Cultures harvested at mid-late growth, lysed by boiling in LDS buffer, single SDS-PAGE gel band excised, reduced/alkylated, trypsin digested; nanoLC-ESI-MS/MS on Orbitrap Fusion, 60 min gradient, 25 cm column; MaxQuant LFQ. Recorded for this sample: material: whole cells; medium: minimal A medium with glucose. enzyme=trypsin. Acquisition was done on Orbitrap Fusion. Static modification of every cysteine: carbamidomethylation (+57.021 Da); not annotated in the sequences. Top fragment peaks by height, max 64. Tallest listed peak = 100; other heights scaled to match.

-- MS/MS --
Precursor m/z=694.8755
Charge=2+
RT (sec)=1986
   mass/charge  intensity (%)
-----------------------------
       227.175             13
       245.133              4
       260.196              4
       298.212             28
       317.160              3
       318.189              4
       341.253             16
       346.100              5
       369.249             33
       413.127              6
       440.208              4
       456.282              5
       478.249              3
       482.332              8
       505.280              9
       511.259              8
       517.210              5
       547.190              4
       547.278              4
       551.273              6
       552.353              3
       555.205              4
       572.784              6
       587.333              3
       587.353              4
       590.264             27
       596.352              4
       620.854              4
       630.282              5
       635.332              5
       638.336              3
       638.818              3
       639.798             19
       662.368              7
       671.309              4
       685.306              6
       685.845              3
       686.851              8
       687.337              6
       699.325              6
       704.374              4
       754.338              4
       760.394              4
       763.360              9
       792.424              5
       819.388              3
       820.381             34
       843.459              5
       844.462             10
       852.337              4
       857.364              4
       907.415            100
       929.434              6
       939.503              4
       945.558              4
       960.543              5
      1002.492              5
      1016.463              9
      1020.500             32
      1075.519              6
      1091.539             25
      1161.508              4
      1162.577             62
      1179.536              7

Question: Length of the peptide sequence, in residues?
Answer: It contains 13 residues.

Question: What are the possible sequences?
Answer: IIAALSGEENMIK (prob. 0.99)

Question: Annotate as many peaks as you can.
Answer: y2 260.20; y4 505.28; y6 763.36; y7 820.38; y8 907.42; y9 1020.50; y10 1091.54; y11 1162.58; y12^2 638.34; b2 227.18; b3 298.21; b4 369.25; b5 482.33; y9-H2O 1002.49; y11-H2O^2 572.78; a4 341.25; int MI 245.13